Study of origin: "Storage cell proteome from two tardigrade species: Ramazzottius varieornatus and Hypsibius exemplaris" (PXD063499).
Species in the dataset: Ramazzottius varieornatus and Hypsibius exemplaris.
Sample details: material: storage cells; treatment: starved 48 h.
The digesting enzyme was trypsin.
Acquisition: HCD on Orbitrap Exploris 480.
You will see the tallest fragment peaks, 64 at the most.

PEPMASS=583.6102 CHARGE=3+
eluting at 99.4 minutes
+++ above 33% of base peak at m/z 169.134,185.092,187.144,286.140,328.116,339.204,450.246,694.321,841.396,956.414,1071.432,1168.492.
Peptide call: EVGVPVPDDFEDQFR, probability 0.99
Modifications: none; Elemental formula: C78H113N19O27; Calculated mass: 1747.8053 Da; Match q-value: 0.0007; From protein: ATP synthase F(0) complex subunit e, mitochondrial (RvY_07380-1, A0A1D1V543); Measured neutral mass: 1747.809 Da; Residues whose order the peaks leave open: E1-G3, V4-V6, E11-D12, Q13-R15
What each peak is: 1168.492 -> y9, 1071.432 -> y8, 956.414 -> y7, 450.246 -> y3, 694.321 -> y5, 841.396 -> y6, 286.140 -> b3, 328.116 -> PDD internal